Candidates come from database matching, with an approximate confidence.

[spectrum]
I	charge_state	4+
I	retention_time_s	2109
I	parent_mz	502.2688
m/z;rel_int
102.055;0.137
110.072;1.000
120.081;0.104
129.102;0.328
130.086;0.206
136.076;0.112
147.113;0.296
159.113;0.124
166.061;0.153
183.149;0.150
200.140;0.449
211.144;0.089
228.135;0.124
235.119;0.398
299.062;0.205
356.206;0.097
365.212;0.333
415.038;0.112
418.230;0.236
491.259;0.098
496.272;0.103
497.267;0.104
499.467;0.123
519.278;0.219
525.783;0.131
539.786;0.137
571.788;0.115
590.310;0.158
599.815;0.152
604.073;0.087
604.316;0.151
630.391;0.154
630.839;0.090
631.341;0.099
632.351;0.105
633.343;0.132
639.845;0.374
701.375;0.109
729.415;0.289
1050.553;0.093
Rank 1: PHSVPSHTLPSHPLTPSSK
ID confidence: highly likely, 90%
Elemental formula: C89H140N26O27
Monoisotopic mass: 2005.0381 Da
Error: +4.0 ppm
Backbone bonds with an ion: 7 of 18
Taxon: Mus musculus
Precursor neutral mass: 2005.046 Da
Residues the ladder does not order: P1-H2, S3-S6, H7-L9, P10-H12, P13-L14, P16-S18
Peak assignments:
Imm-H 110.07
y1-H2O 129.10
y1-NH3 130.09
y1 147.11
internal-LP-CO 183.15
internal-LP 211.14
b2 235.12
y7-H2O^2 356.21
y7^2 365.21
y4 418.23
y5 519.28
y10^2 525.78
y13^2 701.38
y7 729.42
y10 1050.55

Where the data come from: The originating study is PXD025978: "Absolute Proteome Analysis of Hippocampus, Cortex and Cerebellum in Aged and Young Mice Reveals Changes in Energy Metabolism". The sample originates from Mus musculus. Recorded for this sample: strain: C57BL/10J; extract: SDS lysate, MED FASP LysC and trypsin digest. Digestion: trypsin. Instrument used: Q Exactive HF. Fragmentation used: HCD.